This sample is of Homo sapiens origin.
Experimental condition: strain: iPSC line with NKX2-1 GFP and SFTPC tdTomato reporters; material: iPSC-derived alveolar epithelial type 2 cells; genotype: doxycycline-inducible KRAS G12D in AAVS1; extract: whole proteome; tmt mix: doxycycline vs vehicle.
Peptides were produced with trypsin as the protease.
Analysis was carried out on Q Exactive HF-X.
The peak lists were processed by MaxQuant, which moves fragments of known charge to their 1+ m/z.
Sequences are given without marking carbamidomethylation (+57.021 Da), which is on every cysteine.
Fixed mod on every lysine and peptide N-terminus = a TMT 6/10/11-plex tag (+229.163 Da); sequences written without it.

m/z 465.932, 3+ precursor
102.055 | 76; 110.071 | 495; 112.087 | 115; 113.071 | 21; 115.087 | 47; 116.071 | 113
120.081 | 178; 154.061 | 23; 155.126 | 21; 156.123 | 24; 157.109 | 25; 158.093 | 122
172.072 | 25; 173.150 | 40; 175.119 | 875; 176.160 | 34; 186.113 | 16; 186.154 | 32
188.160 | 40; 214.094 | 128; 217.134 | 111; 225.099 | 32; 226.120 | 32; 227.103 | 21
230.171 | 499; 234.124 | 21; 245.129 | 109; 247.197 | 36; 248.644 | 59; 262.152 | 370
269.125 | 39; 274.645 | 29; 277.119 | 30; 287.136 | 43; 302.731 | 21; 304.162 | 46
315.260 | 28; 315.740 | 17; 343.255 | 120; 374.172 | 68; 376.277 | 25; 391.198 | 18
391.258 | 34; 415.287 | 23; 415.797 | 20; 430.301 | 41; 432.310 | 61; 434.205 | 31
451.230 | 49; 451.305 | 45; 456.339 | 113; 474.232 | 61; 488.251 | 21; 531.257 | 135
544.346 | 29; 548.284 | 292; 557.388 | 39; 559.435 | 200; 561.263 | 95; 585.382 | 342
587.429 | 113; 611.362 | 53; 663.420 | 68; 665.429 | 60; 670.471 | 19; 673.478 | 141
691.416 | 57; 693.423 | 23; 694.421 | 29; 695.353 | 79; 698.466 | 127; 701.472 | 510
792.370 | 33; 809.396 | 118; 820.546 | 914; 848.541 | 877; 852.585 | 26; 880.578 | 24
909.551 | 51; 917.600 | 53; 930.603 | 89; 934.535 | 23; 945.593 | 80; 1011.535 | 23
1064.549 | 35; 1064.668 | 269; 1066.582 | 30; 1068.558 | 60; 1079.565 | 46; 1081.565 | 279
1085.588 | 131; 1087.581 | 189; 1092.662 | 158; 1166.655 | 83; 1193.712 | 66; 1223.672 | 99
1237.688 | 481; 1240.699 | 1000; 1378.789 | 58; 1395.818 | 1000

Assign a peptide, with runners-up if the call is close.
LIELHSPDSR
Estimated probability: 99%

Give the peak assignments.
y1 = 175.119 | y2 = 262.152 | y4 = 474.232 | y5 = 561.263 | b1 = 343.255 | b2 = 456.339 | b3 = 585.382 | b4 = 698.466 | y1-H2O = 157.109 | y1-NH3 = 158.093 | a1 = 315.260 | a3 = 557.388 | a4 = 670.471 | imm. E = 102.055 | imm. H = 110.071 | imm. R-NH3 = 112.087 | intact tag = 230.171

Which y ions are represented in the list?
y1, y2, y4 and y5.

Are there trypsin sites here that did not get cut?
Zero missed sites.